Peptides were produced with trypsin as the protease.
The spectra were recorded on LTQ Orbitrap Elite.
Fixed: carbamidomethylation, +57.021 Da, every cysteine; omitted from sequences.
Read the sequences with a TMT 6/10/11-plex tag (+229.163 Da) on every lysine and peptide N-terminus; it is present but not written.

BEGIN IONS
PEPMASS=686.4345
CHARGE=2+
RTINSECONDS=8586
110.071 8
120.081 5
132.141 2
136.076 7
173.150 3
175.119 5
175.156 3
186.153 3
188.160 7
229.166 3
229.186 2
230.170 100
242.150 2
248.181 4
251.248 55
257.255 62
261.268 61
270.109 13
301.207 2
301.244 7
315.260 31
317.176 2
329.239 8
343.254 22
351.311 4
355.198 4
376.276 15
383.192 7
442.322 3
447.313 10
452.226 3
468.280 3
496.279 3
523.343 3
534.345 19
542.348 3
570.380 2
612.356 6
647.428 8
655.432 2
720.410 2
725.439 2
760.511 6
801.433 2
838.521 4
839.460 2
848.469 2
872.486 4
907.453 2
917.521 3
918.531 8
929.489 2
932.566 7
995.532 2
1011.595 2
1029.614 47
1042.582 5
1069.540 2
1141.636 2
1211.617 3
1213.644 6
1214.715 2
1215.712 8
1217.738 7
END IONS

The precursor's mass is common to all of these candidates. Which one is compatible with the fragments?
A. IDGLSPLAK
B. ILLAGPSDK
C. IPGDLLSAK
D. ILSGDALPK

Candidate C. In terms of matched b and y ions, the counts are 4 for A, 3 for B, 11 for C and 3 for D.

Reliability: firm, 99%
Annotation:
whole tag 230.170
int PGD 270.109
a1 315.260
b1 343.254
y1 376.276
int PGDL 383.192
y2 447.313
int PGDLL 496.279
y3 534.345
b4 612.356
y4 647.428
b5 725.439
y5 760.511
b6 838.521
y7 932.566
y8-H2O 1011.595
y8 1029.614